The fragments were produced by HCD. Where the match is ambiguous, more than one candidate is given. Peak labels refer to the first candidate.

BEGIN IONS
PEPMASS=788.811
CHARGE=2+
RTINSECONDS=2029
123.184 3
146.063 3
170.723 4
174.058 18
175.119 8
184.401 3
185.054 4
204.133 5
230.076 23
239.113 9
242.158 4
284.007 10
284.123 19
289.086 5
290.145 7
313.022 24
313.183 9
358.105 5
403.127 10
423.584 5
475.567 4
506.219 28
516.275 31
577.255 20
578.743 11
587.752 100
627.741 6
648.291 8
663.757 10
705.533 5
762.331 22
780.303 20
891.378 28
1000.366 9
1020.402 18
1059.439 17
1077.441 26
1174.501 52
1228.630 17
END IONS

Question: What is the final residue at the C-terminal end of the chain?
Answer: Arginine [R].

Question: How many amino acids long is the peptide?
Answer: It contains 14 residues.

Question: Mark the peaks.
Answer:
| m/z | ion |
|---|---|
| 146.06 | a1 |
| 174.06 | b1 |
| 175.12 | y1 |
| 230.08 | int(DN) |
| 284.12 | int(PGE) |
| 289.09 | b2 |
| 290.15 | y2 |
| 403.13 | b3 |
| 506.22 | y4 |
| 577.26 | y5 |
| 578.74 | y11-H2O++ |
| 587.75 | y11++ |
| 648.29 | y6 |
| 762.33 | y7 |
| 780.30 | prec-NH3++ |
| 891.38 | y8 |
| 1000.37 | b9 |
| 1059.44 | y10-H2O |
| 1077.44 | y10 |
| 1174.50 | y11 |

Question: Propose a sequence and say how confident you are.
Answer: (+42.01)-MDNPGEENAASEDR
Chance of being right: 0.99